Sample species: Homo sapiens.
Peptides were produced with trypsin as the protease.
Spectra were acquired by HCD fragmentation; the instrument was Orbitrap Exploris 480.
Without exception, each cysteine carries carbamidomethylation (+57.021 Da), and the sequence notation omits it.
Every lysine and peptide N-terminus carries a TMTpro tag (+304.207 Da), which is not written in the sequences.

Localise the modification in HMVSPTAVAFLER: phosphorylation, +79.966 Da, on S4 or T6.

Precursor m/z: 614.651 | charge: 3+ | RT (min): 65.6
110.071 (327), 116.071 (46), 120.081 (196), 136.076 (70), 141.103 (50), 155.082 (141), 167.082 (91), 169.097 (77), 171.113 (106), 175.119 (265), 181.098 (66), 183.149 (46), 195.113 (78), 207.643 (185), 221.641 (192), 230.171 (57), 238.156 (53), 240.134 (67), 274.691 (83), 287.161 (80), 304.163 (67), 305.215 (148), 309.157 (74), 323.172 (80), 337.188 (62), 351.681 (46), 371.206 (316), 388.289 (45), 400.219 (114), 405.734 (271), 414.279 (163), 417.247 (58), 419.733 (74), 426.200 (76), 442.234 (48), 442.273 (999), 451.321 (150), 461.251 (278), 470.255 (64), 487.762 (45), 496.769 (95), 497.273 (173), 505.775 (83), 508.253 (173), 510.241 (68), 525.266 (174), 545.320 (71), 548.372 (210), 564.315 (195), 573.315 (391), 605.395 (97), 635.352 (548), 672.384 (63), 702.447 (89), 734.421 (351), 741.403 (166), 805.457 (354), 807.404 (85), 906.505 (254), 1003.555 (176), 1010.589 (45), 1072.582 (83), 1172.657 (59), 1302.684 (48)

Result: site S4, HMVS[Phospho]PTAVAFLER. The assignment to S4 agrees with y8 at 906.505 and y9 at 1003.555, while the assignment to T6 does not.

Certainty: 0.99
Identified fragments:
175.119	y1
304.163	y2
417.247	y3
564.315	y4
635.352	y5
734.421	y6
805.457	y7
906.505	y8
1003.555	y9
442.273	b1
221.641	b1^2
573.315	b2
287.161	b2^2
672.384	b3
400.219	y3-NH3
1072.582	y10-H3PO4
1302.684	y12-H3PO4
741.403	b4-H3PO4
371.206	b4-H3PO4^2
419.733	b5-H3PO4^2
470.255	b6-H3PO4^2
510.241	b6-H2O^2
505.775	b7-H3PO4^2
414.279	a1
545.320	a2
171.113	int(AV)
110.071	Imm-H
120.081	Imm-F
305.215	tag ion